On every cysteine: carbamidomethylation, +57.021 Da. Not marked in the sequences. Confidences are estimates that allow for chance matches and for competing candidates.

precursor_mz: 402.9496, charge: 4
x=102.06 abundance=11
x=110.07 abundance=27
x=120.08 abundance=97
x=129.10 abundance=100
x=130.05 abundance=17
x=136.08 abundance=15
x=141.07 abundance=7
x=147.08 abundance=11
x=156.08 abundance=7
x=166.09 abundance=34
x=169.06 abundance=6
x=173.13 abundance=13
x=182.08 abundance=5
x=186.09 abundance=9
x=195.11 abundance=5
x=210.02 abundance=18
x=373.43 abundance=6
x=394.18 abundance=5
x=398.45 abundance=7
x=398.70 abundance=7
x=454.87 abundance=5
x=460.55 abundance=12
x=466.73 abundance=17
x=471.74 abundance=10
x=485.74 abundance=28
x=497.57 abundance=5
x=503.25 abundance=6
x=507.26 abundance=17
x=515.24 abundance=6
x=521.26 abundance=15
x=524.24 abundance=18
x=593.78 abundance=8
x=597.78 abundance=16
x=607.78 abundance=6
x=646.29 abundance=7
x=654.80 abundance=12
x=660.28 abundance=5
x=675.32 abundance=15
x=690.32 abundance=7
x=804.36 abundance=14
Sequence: TKANFDKESERHF (confidence 99%)
Mods: none | Theoretical neutral mass: 1607.7692 Da | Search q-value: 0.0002 | Source protein: Importin subunit beta-1 (KPNB1, Q14974) | Taxon: Homo sapiens | Precursor neutral mass: 1607.769 Da | Order not fixed by the main ion series: S9-H12
Fragment matches: 120.08: F immonium; 166.09: y1; 110.07: H immonium; 524.24: y8++; 466.73: y7++; 597.78: y9++; 675.32: y5; 804.36: y6; 654.80: y10++; 460.55: y11+++; 102.06: E immonium; 186.09: int(AN); 398.70: precursor-NH3++++; 398.45: precursor-H2O++++; 690.32: y11++; 646.29: y10-NH3++; 515.24: y8-H2O++; 503.25: y12+++

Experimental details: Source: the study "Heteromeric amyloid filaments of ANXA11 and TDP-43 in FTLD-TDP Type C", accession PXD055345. The sample derives from Homo sapiens. The sample: material: prefrontal cortex, sarkosyl-insoluble filament extract; clinical group: FTLD-TDP type C; extract: sarkosyl-insoluble, chymotrypsin digest; fraction: 1. For digestion, chymotrypsin was used. Fragmentation by HCD; spectra measured on Q Exactive Plus.